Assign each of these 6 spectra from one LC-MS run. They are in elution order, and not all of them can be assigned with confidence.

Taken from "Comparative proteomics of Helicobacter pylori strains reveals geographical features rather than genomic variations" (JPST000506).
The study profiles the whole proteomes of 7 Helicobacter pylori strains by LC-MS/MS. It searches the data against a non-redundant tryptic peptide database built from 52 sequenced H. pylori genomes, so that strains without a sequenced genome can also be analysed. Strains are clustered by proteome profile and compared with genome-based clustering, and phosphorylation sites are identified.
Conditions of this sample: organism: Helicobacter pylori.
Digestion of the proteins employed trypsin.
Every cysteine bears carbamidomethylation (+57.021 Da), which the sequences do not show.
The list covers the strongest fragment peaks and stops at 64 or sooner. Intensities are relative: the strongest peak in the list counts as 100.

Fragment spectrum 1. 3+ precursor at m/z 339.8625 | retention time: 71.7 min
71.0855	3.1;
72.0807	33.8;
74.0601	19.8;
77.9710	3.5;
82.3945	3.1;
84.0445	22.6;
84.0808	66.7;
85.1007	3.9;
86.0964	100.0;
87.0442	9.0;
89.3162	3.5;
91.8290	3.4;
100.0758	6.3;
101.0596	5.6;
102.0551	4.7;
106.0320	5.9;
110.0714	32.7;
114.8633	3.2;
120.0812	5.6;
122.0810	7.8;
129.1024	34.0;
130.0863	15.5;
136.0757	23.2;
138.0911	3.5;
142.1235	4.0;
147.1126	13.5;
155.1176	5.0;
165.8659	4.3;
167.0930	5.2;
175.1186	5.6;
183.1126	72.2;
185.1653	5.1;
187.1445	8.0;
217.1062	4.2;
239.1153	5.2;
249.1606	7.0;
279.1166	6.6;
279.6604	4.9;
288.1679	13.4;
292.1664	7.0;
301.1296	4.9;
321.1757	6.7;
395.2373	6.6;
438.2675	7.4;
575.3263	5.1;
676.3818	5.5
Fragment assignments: 72.0807 (V immonium); 74.0601 (y1 2+); 84.0445 (E-H2O immonium); 84.0808 (K-NH3 immonium); 86.0964 (L/I immonium); 102.0551 (a1); 110.0714 (H immonium); 129.1024 (y1-H2O); 130.0863 (y1-NH3); 136.0757 (Y immonium); 147.1126 (y1); 239.1153 (internal TH); 279.6604 (y4-NH3 2+); 288.1679 (y4 2+); 292.1664 (internal YK); 301.1296 (internal HY); 395.2373 (y6 2+); 438.2675 (y3); 575.3263 (y4); 676.3818 (y5)
Match: EVITHYKK
Estimated confidence: fairly confident
Modified residues: none; From protein: Serine--tRNA ligase (serS, P56458); Order taken from the database: E1-V2, Y6-K7

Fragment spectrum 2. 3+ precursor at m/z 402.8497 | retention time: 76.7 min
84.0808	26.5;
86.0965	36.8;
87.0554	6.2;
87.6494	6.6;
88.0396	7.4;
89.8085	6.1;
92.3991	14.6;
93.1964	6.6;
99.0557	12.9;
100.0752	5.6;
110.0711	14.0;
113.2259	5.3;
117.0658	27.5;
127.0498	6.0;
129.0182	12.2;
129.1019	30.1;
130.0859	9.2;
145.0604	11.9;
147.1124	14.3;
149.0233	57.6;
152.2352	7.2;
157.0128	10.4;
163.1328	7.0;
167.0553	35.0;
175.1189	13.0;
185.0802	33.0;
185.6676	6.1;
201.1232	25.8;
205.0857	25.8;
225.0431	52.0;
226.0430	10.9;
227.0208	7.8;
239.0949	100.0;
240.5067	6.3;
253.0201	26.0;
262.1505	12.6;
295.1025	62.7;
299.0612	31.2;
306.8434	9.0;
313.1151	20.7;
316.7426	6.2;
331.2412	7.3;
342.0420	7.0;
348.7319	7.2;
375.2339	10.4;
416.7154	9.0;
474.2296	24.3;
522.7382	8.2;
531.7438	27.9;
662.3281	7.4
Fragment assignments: 86.0965 (L/I immonium); 88.0396 (D immonium); 117.0658 (a2); 127.0498 (b2-H2O); 145.0604 (b2); 175.1189 (y1); 262.1505 (y2); 375.2339 (y3); 416.7154 (y7 2+); 474.2296 (y8 2+); 522.7382 (y9-H2O 2+); 531.7438 (y9 2+)
Match: GSDDRDDAISR
Estimated confidence: fairly confident
Modified residues: none; From protein: ATP synthase epsilon chain (atpC, Q9ZK82); Order taken from the database: G1-S2, R5-A8

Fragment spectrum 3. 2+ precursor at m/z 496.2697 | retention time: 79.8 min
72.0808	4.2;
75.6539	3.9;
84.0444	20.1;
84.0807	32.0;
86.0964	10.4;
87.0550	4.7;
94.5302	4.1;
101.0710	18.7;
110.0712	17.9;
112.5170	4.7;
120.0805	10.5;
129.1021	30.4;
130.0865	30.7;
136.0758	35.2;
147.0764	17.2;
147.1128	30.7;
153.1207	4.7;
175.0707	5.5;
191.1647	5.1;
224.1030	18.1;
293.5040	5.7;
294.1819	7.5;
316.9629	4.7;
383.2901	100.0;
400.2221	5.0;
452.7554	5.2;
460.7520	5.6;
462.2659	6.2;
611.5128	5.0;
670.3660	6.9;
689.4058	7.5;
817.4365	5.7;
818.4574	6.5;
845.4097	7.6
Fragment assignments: 84.0444 (Q-NH3 immonium); 84.0807 (K-NH3 immonium); 101.0710 (Q immonium); 120.0805 (F immonium); 129.1021 (y1-H2O); 130.0865 (y1-NH3); 147.0764 (a2); 147.1128 (y1); 175.0707 (b2); 294.1819 (y2); 452.7554 (y8 2+); 462.2659 (y4); 689.4058 (y6); 845.4097 (b8)
Match: SSQARPAFK
Estimated confidence: confident
Modified residues: none; From protein: Methionine aminopeptidase (map, A0A7Z6SQU5); Order taken from the database: A4-R5, P6-A7

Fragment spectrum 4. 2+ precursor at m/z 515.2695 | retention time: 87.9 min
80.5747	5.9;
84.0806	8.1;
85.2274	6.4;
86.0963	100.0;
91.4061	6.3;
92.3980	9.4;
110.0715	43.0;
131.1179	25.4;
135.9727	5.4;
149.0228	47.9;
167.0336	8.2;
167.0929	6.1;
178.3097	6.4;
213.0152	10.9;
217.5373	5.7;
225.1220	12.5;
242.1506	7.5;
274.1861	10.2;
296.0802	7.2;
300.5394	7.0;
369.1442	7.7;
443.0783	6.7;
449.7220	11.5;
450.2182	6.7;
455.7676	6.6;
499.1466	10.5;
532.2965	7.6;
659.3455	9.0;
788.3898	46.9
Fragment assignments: 86.0963 (L/I immonium); 225.1220 (b2-NH3); 242.1506 (b2); 449.7220 (y7-H2O 2+); 450.2182 (y7-NH3 2+); 659.3455 (y5); 788.3898 (y6)
Match: IQEQVQER
Estimated confidence: tentative

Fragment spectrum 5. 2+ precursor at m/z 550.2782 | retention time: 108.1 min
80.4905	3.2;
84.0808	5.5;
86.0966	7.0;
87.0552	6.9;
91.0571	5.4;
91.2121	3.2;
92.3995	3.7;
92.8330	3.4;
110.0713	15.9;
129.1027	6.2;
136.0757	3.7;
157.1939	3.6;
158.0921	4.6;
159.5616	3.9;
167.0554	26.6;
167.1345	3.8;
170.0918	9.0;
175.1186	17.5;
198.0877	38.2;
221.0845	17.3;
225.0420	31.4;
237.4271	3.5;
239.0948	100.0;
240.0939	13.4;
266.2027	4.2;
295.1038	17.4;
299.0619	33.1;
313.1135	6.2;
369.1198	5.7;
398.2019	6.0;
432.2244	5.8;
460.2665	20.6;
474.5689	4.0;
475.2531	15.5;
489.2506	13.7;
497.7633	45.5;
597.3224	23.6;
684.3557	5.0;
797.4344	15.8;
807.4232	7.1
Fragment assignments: nothing assigned
Match: no peptide assigned

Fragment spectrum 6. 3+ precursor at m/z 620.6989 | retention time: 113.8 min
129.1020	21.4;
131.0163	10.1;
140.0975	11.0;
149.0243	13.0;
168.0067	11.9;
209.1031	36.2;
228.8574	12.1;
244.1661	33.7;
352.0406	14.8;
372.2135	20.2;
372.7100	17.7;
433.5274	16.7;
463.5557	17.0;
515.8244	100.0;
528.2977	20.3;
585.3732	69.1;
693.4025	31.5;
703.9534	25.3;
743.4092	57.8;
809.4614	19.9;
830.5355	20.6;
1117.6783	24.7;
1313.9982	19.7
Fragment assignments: 129.1020 (y1-H2O); 244.1661 (y2); 372.2135 (b6 2+); 528.2977 (b4); 693.4025 (y6); 743.4092 (b6); 1117.6783 (y10)
Match: KRNESKPTILLAHQPK
Estimated confidence: fairly confident
Modified residues: none; From protein: Uncharacterized metallophosphoesterase HP_1044 (HP_1044, O25685); Order taken from the database: K1-E4, S5-K6, P7-L10, L11-Q14, P15-K16